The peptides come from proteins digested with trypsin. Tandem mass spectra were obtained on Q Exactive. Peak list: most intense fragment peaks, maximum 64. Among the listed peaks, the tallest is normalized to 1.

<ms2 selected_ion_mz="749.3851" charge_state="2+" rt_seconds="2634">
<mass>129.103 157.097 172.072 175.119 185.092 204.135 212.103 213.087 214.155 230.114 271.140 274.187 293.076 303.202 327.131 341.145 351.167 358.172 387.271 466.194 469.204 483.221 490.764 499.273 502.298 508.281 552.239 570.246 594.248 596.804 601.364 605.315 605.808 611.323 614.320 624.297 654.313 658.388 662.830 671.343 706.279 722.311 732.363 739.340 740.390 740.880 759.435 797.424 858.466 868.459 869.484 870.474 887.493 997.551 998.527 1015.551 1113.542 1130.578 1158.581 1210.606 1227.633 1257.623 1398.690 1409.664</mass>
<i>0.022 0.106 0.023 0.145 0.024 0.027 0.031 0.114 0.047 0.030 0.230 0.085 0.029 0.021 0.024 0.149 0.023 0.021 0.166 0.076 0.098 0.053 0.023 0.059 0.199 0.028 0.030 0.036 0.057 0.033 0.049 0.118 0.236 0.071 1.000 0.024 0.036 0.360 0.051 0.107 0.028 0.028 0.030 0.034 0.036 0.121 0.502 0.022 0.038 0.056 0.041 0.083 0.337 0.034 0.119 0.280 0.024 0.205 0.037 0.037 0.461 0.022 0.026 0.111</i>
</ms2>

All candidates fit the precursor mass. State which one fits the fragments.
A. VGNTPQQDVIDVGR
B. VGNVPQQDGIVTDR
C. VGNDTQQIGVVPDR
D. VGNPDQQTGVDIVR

VGNPDQQTGVDIVR, choice D. Count the b and y ions that match: 8 for A, 7 for B, 7 for C and 19 for D.

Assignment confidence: 99%
Fragment matches: 175.12 y1, 274.19 y2, 387.27 y3, 502.30 y4, 601.36 y5, 658.39 y6, 759.44 y7, 887.49 y8, 1015.55 y9, 508.28 y9²⁺, 1130.58 y10, 1227.63 y11, 614.32 y11²⁺, 671.34 y12²⁺, 1398.69 y13, 157.10 b2, 271.14 b3, 483.22 b5, 739.34 b7, 869.48 y8-H2O, 870.47 y8-NH3, 997.55 y9-H2O, 998.53 y9-NH3, 499.27 y9-H2O²⁺, 1210.61 y11-NH3, 605.32 y11-H2O²⁺, 605.81 y11-NH3²⁺, 662.83 y12-NH3²⁺, 351.17 b4-NH3, 466.19 b5-NH3, 594.25 b6-NH3, 722.31 b7-NH3, 129.10 a2, 740.88 parent-NH3²⁺, 172.07 internal GN, 185.09 internal PD-CO, 212.10 internal NP, 213.09 internal PD, 230.11 internal QT, 327.13 internal NPD, 341.15 internal PDQ, 358.17 internal QQT, 469.20 internal PDQQ